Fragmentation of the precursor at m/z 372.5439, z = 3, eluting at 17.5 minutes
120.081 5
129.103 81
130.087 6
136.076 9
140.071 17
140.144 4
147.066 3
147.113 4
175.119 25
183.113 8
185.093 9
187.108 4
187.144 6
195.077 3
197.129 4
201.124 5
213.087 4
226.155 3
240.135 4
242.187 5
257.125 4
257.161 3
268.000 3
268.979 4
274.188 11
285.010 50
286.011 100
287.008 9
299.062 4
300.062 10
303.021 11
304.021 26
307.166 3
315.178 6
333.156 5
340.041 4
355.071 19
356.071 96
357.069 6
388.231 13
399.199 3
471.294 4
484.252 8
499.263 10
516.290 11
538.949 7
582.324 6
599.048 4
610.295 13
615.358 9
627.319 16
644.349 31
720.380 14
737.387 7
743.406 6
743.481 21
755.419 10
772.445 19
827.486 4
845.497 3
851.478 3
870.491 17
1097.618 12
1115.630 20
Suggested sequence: ETLKQQNVR [secure, 99%]
Calculated mass: 1114.6095 Da
Protein match: Chromodomain-helicase-DNA-binding protein 1 (CHD1, O14646)
Residues: 336-344
Measured neutral mass: 1114.610 Da
Order not fixed by the main ion series: E1-L3
Matched peaks: 175.119 -> y1, 213.087 -> b2-H2O, 257.161 -> y2-NH3, 274.188 -> y2, 388.231 -> y3, 499.263 -> y4-NH3, 516.290 -> y4, 582.324 -> b5-H2O, 627.319 -> y5-NH3, 644.349 -> y5, 755.419 -> y6-NH3, 772.445 -> y6

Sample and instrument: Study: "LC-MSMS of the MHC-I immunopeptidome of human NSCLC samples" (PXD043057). Species of origin: Homo sapiens. No enzymatic digestion preceded the measurement of these peptides. Measured on orbitrap.